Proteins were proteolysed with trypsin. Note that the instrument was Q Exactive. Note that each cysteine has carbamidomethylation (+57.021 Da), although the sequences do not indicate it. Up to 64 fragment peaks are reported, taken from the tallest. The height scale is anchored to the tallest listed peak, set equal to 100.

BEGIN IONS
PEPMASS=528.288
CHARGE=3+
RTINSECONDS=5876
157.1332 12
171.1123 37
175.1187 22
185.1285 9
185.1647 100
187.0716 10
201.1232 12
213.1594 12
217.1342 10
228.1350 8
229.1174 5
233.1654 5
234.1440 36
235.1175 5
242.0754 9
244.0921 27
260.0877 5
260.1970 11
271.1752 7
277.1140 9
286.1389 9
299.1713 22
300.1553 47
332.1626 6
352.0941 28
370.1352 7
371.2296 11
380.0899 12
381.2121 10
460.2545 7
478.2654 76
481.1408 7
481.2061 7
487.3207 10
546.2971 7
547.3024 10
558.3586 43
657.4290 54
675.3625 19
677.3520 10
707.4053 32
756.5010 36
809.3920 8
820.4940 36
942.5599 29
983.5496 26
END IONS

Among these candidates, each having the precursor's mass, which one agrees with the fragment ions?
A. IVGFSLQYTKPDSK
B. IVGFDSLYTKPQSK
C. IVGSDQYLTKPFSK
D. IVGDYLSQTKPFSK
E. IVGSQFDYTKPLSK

IVGSDQYLTKPFSK, listed as C.

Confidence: high, 99%
Labelled peaks: a2 = 185.1647; y4 = 478.2654; y7 = 820.4940; y2 = 234.1440; y6 = 707.4053; y8 = 983.5496; b12(2+) = 675.3625; b2 = 213.1594; y9-H2O(2+) = 547.3024; y3 = 381.2121; internal GSD-H2O = 242.0754; y4-H2O = 460.2545; internal PFS = 332.1626; internal GSD = 260.0877